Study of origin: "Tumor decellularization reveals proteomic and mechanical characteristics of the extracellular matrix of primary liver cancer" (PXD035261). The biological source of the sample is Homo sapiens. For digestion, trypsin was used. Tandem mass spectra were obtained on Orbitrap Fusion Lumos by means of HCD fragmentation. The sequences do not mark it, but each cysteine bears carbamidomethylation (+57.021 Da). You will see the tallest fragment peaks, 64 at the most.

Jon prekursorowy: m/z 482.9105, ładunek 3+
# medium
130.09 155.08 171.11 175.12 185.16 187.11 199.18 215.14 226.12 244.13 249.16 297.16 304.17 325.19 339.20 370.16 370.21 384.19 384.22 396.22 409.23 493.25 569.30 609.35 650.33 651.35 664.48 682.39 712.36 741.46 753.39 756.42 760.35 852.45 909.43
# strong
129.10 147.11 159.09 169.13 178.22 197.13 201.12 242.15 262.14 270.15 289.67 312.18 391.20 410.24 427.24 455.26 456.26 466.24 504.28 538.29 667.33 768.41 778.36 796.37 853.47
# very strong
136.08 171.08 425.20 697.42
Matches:
#1 FKDIFQ[+0.9840]EIYDK (confidence 99%)
Mods: deamidation on Q6
Theoretical neutral mass: 1445.7078 Da
Matched intensity: 36%
Cleavages seen: 9 of 10
From protein: Isocitrate dehydrogenase [NADP] cytoplasmic (IDH1, O75874)
Precursor neutral mass: 1445.710 Da
Fragment assignments: 129.10: y1-H2O | 130.09: y1-NH3 | 136.08: immonium Y | 147.11: y1 | 244.13: y2-H2O | 262.14: y2 | 391.20: b3 | 425.20: y3 | 504.28: b4 | 538.29: y4 | 650.33: y10++ | 651.35: b5 | 667.33: y5 | 778.36: y6-H2O | 796.37: y6 | 909.43: b7